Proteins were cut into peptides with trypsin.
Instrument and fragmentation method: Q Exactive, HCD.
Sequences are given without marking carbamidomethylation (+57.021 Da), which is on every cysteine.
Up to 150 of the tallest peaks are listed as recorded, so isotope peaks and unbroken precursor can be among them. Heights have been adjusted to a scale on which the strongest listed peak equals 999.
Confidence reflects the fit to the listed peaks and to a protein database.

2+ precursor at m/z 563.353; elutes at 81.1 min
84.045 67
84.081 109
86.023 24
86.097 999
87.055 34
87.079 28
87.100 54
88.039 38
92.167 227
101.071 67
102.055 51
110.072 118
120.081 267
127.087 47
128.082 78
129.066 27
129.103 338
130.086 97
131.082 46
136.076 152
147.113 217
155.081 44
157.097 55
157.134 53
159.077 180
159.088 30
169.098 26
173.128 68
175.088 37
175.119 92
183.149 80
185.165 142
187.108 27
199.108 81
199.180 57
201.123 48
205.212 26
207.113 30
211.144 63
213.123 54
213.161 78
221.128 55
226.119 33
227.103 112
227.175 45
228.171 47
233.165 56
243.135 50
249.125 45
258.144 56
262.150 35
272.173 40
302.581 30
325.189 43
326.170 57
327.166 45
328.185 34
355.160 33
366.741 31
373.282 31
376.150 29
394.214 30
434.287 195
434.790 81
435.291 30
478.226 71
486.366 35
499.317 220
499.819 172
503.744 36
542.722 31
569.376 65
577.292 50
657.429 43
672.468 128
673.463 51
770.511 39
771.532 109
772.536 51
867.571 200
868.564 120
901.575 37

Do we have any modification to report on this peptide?
No, there is none to report.

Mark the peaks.
y1 +K (147.11), y3 +LL (373.28), y4 +L (486.37), y6 +VS (672.47), y7 +V (771.53), y9 2+ +PE (499.32), b2 +AG (129.07), b3 +P (226.12), b4 +E (355.16), y1-H2O (129.10), y1-NH3 (130.09), a2 (101.07), a4 (327.17), int. PEV (326.17), int. EVV (328.19), imm E-H2O (84.05), imm K-NH3 (84.08), imm L/I (86.10), imm E (102.06), imm L/I isotope (87.10), y9 2+ isotope (499.82), y7 isotope (772.54)

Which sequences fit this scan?
AGPEVVSLLLK
Confidence in the match: near certain

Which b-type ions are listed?
b2, b3 and b4.

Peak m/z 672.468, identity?
The peak at m/z 672.468 is y6: the last 6 residues (VSLLLK), charge 1+.